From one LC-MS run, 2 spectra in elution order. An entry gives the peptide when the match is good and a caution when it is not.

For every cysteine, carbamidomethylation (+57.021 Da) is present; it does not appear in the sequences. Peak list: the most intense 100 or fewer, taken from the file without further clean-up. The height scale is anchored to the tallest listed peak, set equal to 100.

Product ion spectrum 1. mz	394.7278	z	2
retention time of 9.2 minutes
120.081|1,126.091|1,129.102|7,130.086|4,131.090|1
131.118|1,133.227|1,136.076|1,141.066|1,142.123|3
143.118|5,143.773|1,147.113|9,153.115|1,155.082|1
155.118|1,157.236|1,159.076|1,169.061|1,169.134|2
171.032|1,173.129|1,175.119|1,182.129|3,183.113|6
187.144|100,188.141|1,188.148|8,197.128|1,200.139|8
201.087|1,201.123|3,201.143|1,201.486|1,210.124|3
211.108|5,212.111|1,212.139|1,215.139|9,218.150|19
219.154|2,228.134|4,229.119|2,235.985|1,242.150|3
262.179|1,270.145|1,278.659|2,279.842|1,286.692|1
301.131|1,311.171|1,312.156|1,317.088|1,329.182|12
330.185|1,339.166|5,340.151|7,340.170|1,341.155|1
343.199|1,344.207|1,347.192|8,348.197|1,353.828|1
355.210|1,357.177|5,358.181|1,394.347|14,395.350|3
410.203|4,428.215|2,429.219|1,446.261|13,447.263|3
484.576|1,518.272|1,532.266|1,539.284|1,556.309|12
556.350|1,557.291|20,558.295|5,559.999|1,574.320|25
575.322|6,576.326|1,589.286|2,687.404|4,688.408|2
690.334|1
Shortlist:
1) TLQVEAK, probability 0.95
Theoretical neutral mass: 787.4440 Da
Share of listed intensity explained: 80%
Cleavages seen: 6 of 6
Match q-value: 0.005
Peaks accounted for: {"187.144": "a2", "574.320": "y5", "557.291": "y5-NH3", "218.150": "y2", "446.261": "y4", "329.182": "y3-H2O", "556.309": "y5-H2O", "147.113": "y1", "215.139": "b2", "188.148": "a2 13C", "347.192": "y3", "200.139": "y2-H2O", "129.102": "y1-H2O", "575.322": "y5 13C", "339.166": "int(QVE-H2O)", "558.295": "y5-NH3 13C", "357.177": "int(QVE)", "211.108": "int(VE-H2O)", "228.134": "int(QV)", "130.086": "y1-NH3", "687.404": "y6", "242.150": "int(LQ)", "201.123": "y2-NH3", "447.263": "y4 13C", "428.215": "int(QVEA)", "278.659": "y5-H2O(2+)", "229.119": "int(VE)", "219.154": "y2 13C", "688.408": "y6 13C", "197.128": "b2-H2O", "344.207": "y6(2+)", "343.199": "b3", "330.185": "y3-H2O 13C", "576.326": "y5 13C2", "348.197": "y3 13C", "201.087": "int(EA)", "201.143": "y2-H2O 13C", "358.181": "int(QVE) 13C", "340.170": "int(QVE-H2O) 13C", "429.219": "int(QVEA) 13C", "131.090": "y1-NH3 13C", "212.111": "int(VE-H2O) 13C"}

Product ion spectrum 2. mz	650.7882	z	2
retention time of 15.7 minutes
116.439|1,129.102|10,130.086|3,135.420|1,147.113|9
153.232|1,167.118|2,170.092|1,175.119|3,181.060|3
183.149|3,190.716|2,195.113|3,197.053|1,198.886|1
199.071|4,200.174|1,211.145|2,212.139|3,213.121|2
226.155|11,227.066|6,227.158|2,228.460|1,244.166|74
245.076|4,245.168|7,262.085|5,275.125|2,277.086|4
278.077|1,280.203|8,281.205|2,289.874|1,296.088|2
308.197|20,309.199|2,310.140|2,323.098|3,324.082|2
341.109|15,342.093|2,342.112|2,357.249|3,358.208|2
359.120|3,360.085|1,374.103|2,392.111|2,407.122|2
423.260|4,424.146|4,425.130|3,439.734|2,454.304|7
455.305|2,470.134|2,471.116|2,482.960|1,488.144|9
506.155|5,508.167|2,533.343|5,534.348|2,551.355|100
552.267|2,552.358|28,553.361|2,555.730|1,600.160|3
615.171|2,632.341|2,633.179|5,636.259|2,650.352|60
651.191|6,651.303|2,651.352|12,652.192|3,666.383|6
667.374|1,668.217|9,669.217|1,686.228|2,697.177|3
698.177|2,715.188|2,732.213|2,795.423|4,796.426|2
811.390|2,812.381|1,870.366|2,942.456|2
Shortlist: unidentified

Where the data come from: Digested with trypsin. These spectra were measured on Q Exactive.